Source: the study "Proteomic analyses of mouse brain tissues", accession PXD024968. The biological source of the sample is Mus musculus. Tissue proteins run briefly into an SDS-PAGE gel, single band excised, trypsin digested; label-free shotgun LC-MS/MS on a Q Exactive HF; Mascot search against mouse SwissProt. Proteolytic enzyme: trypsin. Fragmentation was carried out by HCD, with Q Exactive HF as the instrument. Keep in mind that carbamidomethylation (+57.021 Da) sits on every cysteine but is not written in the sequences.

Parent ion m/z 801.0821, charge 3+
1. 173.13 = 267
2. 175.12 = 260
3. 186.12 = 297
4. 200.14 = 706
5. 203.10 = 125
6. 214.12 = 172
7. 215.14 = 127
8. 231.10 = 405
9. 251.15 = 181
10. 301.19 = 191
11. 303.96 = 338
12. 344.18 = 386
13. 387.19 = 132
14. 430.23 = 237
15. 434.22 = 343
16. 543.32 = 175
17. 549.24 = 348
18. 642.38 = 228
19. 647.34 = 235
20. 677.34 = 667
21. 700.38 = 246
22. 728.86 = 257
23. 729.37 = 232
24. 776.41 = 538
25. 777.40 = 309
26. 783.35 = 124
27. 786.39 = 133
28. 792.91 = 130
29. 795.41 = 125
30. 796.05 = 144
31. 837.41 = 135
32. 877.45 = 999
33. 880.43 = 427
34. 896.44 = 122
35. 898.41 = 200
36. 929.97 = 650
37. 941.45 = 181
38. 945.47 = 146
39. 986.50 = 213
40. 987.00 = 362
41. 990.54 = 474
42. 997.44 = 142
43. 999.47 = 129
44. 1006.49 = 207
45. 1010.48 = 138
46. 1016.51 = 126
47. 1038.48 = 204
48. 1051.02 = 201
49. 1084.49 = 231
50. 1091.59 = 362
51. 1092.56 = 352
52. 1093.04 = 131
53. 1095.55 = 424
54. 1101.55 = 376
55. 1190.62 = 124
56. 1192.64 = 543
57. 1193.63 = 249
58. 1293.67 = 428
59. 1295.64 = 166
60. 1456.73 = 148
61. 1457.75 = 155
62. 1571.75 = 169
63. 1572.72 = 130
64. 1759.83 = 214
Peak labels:
175.12 → y1 +R
434.22 → y3 +CV
549.24 → y4 +D
677.34 → y5 +K
776.41 → y6 +V
877.45 → y7 +T
990.54 → y8 +L
1091.59 → y9 +T
1192.64 → y10 +T
1293.67 → y11 +T
647.34 → y11^2+
1456.73 → y12 +Y
728.86 → y12^2+
1571.75 → y13 +D
786.39 → y13^2+
1759.83 → y15 +ST
880.43 → y15^2+
929.97 → y16^2+ +V
986.50 → y17^2+ +I
1051.02 → y18^2+ +E
1101.55 → y19^2+ +T
200.14 → b2 +AK
301.19 → b3 +T
430.23 → b4 +E
543.32 → b5 +I
642.38 → b6 +V
945.47 → b9 +STD
777.40 → y13-H2O^2+
1092.56 → y19-H2O^2+
1093.04 → y19-NH3^2+
795.41 → prec-NH3^3+
203.10 → int(TT)
215.14 → int(TL)
231.10 → int(TE)
344.18 → int(TEI)
987.00 → y17^2+ 13C
Suggested sequence: AKTEIVSTDYTTTLTVKDCVR
Estimated confidence: 99%
Modified residues: only the fixed ones | Molecular formula: C102H173N27O37S | Calculated mass: 2400.2206 Da | Precursor mass error: +1.6 ppm | Intensity explained: 69% | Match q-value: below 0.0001 | Protein: Titin (Ttn, A2ASS6) | Residues: 27623-27643 | Organism: Mus musculus | Stretches of unproven order: A1-K2, S7-T8, C19-V20